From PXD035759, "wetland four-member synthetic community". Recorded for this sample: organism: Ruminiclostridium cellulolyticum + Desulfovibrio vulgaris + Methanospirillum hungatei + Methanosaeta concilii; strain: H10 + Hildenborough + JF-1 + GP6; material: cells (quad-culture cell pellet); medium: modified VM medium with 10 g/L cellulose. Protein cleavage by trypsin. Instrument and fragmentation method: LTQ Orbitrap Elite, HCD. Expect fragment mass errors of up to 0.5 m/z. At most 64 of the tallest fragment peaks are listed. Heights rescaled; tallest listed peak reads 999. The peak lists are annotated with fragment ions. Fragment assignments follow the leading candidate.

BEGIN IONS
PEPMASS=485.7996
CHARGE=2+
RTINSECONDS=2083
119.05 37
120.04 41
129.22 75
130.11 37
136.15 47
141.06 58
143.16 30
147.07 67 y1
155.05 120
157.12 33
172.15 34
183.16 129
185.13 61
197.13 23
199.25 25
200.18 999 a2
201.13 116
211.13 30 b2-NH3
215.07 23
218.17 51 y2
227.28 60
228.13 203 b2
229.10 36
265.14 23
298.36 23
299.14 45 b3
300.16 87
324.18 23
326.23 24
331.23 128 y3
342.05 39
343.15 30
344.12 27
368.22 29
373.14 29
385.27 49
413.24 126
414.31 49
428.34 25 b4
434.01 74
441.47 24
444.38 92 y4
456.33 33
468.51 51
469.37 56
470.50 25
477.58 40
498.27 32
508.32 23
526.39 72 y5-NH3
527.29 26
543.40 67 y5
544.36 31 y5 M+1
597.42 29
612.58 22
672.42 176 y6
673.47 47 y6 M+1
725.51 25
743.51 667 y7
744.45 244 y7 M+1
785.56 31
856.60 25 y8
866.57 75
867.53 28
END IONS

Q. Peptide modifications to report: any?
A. No.

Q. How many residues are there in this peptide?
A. Number of residues: 9.

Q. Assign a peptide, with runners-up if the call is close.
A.
* NIAEVILAK [99%]